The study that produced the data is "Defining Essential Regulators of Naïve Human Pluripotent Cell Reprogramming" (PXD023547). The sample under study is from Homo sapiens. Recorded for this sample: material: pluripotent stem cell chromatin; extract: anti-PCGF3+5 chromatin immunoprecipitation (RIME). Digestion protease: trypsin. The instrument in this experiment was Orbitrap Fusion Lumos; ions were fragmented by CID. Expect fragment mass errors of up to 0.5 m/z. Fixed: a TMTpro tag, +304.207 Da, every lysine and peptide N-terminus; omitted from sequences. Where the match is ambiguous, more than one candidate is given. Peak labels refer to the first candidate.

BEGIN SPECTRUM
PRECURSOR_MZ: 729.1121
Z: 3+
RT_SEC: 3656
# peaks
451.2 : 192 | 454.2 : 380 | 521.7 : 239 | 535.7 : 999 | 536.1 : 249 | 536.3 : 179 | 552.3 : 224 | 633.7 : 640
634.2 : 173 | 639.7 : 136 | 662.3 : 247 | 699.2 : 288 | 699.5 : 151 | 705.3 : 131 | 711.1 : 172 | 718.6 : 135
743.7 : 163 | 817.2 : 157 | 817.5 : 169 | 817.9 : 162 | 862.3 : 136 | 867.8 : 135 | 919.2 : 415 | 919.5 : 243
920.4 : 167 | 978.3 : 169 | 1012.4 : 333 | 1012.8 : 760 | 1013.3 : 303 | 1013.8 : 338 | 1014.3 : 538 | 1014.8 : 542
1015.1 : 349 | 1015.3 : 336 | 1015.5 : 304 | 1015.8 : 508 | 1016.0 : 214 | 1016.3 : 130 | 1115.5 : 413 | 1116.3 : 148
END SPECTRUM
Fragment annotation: {"y1": 451.2, "y2": 552.3, "y3": 699.2, "y4": 862.3, "y5": 919.2, "y7": 1115.5, "y8(2+)": 639.7, "b3(2+)": 454.2, "b4(2+)": 535.7, "b6(2+)": 633.7, "b7(2+)": 662.3, "b8(2+)": 743.7, "b9(2+)": 817.5, "b10(2+)": 867.8, "y7+i": 1116.3}
Sequence: GKIYPVGYFTK
Est. probability: 0.99
Modifications: only the fixed ones; Theoretical neutral mass: 2184.3128 Da; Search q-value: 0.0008; Protein match: Corneodesmosin (CDSN, Q15517); Species: Homo sapiens; Precursor neutral mass: 2184.314 Da; Residues the ladder does not order: G1-I3, P5-V6